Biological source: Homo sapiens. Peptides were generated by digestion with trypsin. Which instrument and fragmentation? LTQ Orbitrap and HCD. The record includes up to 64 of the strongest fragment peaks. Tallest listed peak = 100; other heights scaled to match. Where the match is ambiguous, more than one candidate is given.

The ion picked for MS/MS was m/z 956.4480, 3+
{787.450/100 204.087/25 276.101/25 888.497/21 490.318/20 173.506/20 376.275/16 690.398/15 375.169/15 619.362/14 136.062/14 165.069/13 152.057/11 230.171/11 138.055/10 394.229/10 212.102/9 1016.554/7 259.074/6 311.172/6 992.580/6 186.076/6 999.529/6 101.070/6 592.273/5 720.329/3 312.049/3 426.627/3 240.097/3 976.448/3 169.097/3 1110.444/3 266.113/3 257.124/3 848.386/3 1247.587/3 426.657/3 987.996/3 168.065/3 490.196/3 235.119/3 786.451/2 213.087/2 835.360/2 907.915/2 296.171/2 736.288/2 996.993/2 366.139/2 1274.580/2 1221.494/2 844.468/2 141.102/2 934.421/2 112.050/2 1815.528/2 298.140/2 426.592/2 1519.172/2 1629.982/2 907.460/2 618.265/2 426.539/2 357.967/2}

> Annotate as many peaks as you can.
101.070: immonium Q
141.102: PA-CO internal
169.097: PA internal
212.102: b2-CH4SO
230.171: cleaved tag
235.119: PH internal
257.124: QQ internal
259.074: b2-NH3
276.101: b2
298.140: PAE internal
311.172: b3-CH4SO
375.169: b3
376.275: y1
394.229: y5++
490.196: b4
490.318: y2
592.273: PHVEE internal
619.362: y3
690.398: y4
720.329: PHVEEQ internal
787.450: y5
888.497: y6
987.996: y15-NH3++
999.529: y7-NH3
1016.554: y7
1110.444: b9

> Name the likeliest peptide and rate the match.
* M[+15.9949]QVDQEEPHVEEQQQQTPAENK[+229.1629] (confident)

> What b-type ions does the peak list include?
b2, b3, b4 and b9.